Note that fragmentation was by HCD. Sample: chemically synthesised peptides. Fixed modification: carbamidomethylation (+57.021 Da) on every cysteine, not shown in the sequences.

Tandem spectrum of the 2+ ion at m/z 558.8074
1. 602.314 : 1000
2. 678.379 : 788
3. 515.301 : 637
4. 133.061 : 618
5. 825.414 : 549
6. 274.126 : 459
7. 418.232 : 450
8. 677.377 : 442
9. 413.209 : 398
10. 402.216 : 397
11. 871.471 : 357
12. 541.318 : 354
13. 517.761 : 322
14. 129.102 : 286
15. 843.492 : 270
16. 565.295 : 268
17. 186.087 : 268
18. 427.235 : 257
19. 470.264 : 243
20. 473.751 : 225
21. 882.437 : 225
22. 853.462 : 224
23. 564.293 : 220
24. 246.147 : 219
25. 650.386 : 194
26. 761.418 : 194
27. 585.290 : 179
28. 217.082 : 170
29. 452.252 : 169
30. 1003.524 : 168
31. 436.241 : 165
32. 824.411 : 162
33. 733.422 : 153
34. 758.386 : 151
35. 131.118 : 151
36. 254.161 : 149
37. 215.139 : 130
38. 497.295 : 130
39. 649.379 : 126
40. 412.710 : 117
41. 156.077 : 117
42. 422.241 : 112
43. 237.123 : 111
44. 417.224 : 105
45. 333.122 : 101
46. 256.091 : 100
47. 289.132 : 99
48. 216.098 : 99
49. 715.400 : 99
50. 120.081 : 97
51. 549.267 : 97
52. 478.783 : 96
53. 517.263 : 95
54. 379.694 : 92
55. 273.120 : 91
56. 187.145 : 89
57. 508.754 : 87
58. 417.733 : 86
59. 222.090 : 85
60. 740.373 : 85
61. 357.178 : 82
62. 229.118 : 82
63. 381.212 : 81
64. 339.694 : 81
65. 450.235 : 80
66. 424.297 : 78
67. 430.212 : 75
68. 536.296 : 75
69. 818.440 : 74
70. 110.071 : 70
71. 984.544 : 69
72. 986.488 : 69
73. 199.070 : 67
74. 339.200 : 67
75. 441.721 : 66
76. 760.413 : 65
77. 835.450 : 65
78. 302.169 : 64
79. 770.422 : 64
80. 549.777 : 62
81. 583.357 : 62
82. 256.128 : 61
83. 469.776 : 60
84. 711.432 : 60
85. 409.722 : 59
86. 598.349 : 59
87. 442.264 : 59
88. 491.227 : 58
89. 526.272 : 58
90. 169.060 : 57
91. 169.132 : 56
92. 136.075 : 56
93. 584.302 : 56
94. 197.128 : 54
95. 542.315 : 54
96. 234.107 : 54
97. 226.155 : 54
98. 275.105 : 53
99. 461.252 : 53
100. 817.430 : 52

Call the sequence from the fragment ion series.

Converting the precursor at m/z 558.8074 (2+) to neutral mass gives 1115.600 Da.

y series read C-terminus first; origin at water plus a proton (19.018):
y1 133.061: +114.043 = N
y2 246.147: +113.086 = L/I
y? 602.314: +356.167 = residues left unassigned
y? 715.400: +113.086 = L/I
y? 843.492: +128.092 = K
y? 1003.524: +160.032 = C(+57.02)
What is left from the last y ion to MH+: 113.08 = L/I

b fragments, read from the N-terminus, starting with one proton (1.007):
b2 274.126: +273.119 = a gap that fits C(+57.02) + L/I, or S + W (order open)
b3 402.216: +128.090 = K
b4 515.301: +113.085 = L/I
b? 770.422: +255.121 = residues left unassigned
b? 871.471: +101.049 = T
From the final b ion to the full peptide (MH+, water subtracted): 227.13 = a gap that fits A + R, or L/I + N, or Q + V (order open)

Together the steps give LCKL{255.121}TLN, with each open stretch written as its mass. L stands for leucine or isoleucine, which have the same mass.

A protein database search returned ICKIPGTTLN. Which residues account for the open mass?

255.121: PGT, 255.122 by calculation
Its calculated mass is 1115.601 Da, and the precursor gives 1115.600.

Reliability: secure
Assignments:
  133.061 y(1)+
  246.147 y(2)+
  602.314 y(6)+
  715.400 y(7)+
  843.492 y(8)+
  1003.524 y(9)+
  274.126 b(2)+
  402.216 b(3)+
  515.301 b(4)+
  770.422 b(7)+
  871.471 b(8)+
  436.241 b(8)++
  229.118 y(2)-NH3+
  584.302 y(6)-H2O+
  585.290 y(6)-NH3+
  986.488 y(9)-NH3+
  497.295 b(4)-H2O+
  853.462 b(8)-H2O+
  427.235 b(8)-H2O++
  256.128 int(PGT)
  357.178 int(PGTT)
  470.264 int(PGTTL)